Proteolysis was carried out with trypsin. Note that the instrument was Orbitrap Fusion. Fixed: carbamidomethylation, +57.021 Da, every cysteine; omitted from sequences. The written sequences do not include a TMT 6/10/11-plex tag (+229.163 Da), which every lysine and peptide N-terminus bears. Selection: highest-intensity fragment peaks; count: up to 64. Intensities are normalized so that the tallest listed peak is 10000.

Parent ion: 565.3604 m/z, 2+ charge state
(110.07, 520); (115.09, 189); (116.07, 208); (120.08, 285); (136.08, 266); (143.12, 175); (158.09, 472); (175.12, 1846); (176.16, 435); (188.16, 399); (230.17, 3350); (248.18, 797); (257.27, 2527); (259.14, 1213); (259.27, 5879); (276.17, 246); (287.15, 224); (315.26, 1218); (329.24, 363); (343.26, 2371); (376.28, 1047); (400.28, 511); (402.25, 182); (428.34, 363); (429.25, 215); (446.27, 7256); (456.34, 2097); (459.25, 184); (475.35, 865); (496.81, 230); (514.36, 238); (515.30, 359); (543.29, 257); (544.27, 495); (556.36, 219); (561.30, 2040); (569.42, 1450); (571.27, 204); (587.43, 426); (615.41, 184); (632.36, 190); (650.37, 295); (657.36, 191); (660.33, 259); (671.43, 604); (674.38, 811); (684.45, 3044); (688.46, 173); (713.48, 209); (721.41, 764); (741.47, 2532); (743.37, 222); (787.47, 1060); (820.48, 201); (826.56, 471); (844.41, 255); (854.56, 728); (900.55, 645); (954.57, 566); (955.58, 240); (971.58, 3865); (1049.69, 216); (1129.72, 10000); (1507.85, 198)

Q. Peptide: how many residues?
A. The peptide has 8 residues.

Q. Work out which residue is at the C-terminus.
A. That is arginine (R).

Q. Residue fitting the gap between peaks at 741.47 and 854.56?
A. Peak-to-peak difference 113.09; matches leucine or isoleucine (L/I), residue mass 113.08.

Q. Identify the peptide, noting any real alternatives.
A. LILN[+0.9840]GITR
Est. probability: 99%
Runners-up: none

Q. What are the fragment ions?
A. {"1129.72": "precursor", "446.27": "y4", "230.17": "tag ion", "684.45": "b4", "741.47": "b5", "343.26": "b1", "456.34": "b2", "561.30": "y5", "175.12": "y1", "569.42": "b3", "315.26": "a1", "259.14": "y2-NH3", "787.47": "y7", "674.38": "y6", "854.56": "b6", "544.27": "y5-NH3", "158.09": "y1-NH3", "826.56": "a6", "428.34": "a2", "543.29": "y5-H2O", "276.17": "y2", "556.36": "precursor-H2O^2", "429.25": "y4-NH3", "713.48": "a5", "657.36": "y6-NH3"}

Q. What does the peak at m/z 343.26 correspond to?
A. m/z 343.26 is identified as b1, representing the first residue (L), charge 1+.

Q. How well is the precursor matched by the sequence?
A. The calculated value is m/z 565.3608, and the resulting error is -0.6 ppm.

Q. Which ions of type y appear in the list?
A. y1, y2, y4, y5, y6 and y7.